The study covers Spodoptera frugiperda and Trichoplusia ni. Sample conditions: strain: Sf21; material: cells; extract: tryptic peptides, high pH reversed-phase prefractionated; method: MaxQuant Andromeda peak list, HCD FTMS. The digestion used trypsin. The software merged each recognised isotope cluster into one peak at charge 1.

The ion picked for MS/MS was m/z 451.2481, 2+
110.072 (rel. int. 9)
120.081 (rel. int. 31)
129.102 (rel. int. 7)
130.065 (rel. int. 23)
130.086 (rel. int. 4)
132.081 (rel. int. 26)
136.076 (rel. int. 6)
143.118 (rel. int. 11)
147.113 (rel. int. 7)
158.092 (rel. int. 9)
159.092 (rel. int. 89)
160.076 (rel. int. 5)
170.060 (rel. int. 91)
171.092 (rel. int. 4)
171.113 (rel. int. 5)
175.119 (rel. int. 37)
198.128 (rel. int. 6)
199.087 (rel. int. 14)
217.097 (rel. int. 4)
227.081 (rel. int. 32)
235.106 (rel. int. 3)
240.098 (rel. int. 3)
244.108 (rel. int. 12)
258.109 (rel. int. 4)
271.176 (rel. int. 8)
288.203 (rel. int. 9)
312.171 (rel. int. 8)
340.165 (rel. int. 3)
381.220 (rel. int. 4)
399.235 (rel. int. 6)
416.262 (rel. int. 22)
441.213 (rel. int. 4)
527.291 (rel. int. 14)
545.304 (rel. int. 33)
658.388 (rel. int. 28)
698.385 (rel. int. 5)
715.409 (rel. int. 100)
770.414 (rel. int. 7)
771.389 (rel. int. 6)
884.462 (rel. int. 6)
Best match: WGLEQLR, confident
Modifications: none; Elemental formula: C41H64N12O11; Mass error: -0.1 ppm; Explained intensity: 56%; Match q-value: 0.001; Measured neutral mass: 900.482 Da; Residues whose order the peaks leave open: none
Ions assigned: 143.118 (internal-GL-CO), 158.092 (y1-NH3), 159.092 (immonium W), 171.113 (internal-GL), 175.119 (y1), 240.098 (internal-EQ-H2O), 244.108 (b2), 258.109 (internal-EQ), 271.176 (y2-NH3), 288.203 (y2), 399.235 (y3-NH3), 416.262 (y3), 527.291 (y4-H2O), 545.304 (y4), 658.388 (y5), 698.385 (y6-NH3), 715.409 (y6)